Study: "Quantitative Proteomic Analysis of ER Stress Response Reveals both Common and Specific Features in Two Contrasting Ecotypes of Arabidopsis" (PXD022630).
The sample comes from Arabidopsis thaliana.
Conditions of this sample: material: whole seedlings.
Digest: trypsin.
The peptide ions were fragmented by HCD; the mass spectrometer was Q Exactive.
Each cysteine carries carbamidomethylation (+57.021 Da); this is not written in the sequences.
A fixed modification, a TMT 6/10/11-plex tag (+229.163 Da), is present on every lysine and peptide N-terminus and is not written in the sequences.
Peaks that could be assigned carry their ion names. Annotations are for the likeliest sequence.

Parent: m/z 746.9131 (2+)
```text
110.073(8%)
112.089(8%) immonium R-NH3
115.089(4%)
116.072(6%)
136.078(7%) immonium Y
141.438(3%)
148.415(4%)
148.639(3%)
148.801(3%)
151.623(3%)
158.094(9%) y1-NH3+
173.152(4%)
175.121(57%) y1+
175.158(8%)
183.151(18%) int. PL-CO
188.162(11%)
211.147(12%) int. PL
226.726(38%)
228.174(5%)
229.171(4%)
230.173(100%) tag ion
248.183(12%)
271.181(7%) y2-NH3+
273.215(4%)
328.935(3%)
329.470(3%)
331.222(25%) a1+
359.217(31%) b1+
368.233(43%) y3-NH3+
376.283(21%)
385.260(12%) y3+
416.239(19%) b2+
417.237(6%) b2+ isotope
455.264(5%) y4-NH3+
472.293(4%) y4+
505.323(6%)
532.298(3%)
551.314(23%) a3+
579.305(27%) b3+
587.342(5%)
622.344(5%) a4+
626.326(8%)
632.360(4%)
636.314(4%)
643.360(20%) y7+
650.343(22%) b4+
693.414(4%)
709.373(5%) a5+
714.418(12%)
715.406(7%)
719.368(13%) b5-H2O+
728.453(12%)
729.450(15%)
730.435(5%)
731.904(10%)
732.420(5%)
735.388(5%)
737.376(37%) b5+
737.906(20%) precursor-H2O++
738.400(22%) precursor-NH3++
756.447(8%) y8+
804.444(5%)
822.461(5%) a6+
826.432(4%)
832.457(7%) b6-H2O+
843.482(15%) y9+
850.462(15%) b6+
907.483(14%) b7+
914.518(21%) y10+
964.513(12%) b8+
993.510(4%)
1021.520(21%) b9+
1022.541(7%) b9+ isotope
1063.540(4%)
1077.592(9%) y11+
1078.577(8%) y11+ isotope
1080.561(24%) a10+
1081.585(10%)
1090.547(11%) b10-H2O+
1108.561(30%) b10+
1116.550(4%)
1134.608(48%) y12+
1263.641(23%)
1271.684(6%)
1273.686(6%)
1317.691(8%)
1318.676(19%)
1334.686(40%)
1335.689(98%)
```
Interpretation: EGYASIGGGSPLR (prob. 99%)
Modifications: only the fixed ones
Molecular formula: C62[13C]4H106N17[15N]O21
Share of listed intensity explained: 63%
Backbone bonds with an ion: 11 of 12
Precursor neutral mass: 1491.812 Da
Order not fixed by the main ion series: P11-L12